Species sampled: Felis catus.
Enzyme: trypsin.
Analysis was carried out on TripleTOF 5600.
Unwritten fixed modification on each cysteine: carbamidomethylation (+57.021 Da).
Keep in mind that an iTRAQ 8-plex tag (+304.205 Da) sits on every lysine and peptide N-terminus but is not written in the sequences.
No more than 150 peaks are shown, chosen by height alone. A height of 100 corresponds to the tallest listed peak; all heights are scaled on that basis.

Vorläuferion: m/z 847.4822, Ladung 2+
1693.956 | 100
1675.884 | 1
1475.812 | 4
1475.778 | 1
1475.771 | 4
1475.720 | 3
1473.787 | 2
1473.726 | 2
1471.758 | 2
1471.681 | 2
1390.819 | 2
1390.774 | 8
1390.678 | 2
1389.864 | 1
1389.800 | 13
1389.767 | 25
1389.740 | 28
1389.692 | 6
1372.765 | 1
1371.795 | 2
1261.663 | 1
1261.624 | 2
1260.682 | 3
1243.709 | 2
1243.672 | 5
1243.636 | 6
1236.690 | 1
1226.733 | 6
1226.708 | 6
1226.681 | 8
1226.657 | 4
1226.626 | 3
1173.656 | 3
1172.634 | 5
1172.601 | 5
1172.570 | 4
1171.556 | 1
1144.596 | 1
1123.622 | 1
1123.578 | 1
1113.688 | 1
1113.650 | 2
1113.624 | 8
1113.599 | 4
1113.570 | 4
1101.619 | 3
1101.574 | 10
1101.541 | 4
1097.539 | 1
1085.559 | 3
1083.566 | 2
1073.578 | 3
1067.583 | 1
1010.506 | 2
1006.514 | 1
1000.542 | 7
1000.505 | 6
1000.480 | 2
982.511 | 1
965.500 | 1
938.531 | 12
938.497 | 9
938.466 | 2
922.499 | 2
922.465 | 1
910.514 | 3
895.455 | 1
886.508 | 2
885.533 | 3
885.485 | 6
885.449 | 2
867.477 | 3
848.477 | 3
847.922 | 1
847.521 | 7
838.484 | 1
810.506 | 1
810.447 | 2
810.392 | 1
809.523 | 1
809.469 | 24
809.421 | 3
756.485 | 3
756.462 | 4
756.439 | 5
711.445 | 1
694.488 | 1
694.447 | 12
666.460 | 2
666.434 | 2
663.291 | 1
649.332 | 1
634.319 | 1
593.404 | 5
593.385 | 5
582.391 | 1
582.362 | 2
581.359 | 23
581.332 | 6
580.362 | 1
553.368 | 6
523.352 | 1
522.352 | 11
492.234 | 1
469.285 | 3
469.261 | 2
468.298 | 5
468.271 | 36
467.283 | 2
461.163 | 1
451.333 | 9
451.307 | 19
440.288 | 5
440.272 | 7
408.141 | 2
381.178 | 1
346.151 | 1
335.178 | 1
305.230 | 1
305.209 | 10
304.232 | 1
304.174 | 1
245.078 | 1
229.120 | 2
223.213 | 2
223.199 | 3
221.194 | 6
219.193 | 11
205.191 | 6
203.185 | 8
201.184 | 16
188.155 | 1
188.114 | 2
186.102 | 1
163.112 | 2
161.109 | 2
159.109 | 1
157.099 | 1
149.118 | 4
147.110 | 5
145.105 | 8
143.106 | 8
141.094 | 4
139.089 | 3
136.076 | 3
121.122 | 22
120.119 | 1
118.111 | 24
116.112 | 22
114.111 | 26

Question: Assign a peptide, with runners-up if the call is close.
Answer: YLLDEYAAK (99%)

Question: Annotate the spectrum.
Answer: 451.307 -> y1 | 522.352 -> y2 | 593.385 -> y3 | 756.462 -> y4 | 885.485 -> y5 | 1000.542 -> y6 | 1113.599 -> y7 | 1226.681 -> y8 | 468.271 -> b1 | 581.359 -> b2 | 694.447 -> b3 | 809.469 -> b4 | 938.497 -> b5 | 1101.574 -> b6 | 1172.601 -> b7 | 1243.636 -> b8 | 867.477 -> y5-H2O | 982.511 -> y6-H2O | 1083.566 -> b6-H2O | 440.288 -> a1 | 553.368 -> a2 | 666.460 -> a3 | 910.514 -> a5 | 1073.578 -> a6 | 838.484 -> precursor-H2O(2+) | 1693.956 -> precursor | 136.076 -> immonium Y | 305.209 -> tag ion | 114.111 -> tag reporter | 116.112 -> tag reporter | 118.111 -> tag reporter | 120.119 -> tag reporter | 121.122 -> tag reporter | 523.352 -> y2 13C | 582.362 -> b2 13C

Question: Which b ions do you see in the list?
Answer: b1, b2, b3, b4, b5, b6, b7 and b8.

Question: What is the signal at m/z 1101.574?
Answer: That's b6 at m/z 1101.574, in other words the first 6 residues (YLLDEY), charge 1+.

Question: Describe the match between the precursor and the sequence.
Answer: A theoretical m/z of 847.4847 puts the error at -2.9 ppm.

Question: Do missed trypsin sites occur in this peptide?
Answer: No, none.